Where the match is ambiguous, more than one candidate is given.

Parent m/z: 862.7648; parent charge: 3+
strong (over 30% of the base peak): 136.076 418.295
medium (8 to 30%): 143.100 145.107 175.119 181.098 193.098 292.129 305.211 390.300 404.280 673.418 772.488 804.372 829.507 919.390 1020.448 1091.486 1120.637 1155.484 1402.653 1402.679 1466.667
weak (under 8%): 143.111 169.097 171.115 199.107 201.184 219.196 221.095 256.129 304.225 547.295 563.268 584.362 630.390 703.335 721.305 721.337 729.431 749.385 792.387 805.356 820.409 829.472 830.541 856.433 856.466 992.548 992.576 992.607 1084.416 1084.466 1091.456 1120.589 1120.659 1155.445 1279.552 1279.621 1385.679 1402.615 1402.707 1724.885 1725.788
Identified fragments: {"175.119": "y1 +R", "563.268": "y4 +MQE", "721.337": "y6 +GT", "1155.484": "y10", "1466.667": "y13 +PTL", "418.295": "b1 +(itraq8)-I", "673.418": "b4 +PSA", "772.488": "b5 +V", "829.507": "b6 +G", "992.576": "b7 +Y", "1120.637": "b8 +Q", "804.372": "y7-CH4SO", "1020.448": "y9-CH4SO", "1091.486": "y10-CH4SO", "584.362": "b3-H2O", "390.300": "a1", "171.115": "AV internal", "181.098": "PT-H2O internal", "193.098": "GY-CO internal", "199.107": "PT internal", "221.095": "GY internal", "256.129": "PSA internal", "292.129": "YQ internal", "136.076": "immonium Y"}
Proposed sequence: (itraq8)-IPSAVGYQPTLATDM(ox)GTMQER [firm]
Molecular formula: C103[13C]7H180N29[15N]O37S2; Theoretical neutral mass: 2585.2772 Da; Error: -1.8 ppm; Share of listed intensity explained: 57%; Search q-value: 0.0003; Order not shown by the fragments: P2-A4, P9-L11, A12-M15, G16-T17, M18-E20

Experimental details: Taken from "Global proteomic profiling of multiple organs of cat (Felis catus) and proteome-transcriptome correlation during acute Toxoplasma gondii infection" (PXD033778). Sampled organism(s): Felis catus. The sample: time: 7 days post-infection. The sample was digested using trypsin. Spectra were acquired on TripleTOF 5600.